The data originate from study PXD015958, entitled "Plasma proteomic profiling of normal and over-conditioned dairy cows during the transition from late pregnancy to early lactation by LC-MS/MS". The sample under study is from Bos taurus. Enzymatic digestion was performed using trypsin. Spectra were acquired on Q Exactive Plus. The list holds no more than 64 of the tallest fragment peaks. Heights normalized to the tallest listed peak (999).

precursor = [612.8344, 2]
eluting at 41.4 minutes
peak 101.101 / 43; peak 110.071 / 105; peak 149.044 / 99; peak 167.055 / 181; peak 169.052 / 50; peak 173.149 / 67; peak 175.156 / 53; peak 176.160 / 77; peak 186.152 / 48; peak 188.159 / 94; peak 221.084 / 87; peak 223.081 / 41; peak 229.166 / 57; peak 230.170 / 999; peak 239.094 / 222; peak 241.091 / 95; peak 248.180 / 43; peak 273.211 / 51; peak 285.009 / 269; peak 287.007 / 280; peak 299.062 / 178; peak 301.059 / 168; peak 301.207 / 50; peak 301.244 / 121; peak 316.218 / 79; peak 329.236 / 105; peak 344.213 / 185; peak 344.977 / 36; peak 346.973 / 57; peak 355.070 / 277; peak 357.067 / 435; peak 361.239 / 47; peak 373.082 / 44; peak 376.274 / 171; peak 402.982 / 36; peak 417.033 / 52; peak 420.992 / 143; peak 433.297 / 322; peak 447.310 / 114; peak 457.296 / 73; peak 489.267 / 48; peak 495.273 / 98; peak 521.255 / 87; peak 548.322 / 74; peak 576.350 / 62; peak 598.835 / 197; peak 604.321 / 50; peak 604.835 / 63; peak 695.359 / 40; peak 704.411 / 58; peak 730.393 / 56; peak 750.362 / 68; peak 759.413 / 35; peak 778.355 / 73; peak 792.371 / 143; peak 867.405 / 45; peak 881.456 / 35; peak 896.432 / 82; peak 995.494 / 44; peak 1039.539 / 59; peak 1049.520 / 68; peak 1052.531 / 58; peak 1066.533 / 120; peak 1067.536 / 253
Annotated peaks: 376.274: y1 | 433.297: y2 | 548.322: y3 | 896.432: y6 | 329.236: b1 | 489.267: b2 | 792.371: b5 | 301.244: a1 | 604.321: parent-NH3(2+) | 230.170: cleaved tag
Matches:
* (tmt)-VC(cam)STN(deam)GK(tmt) (more likely than not)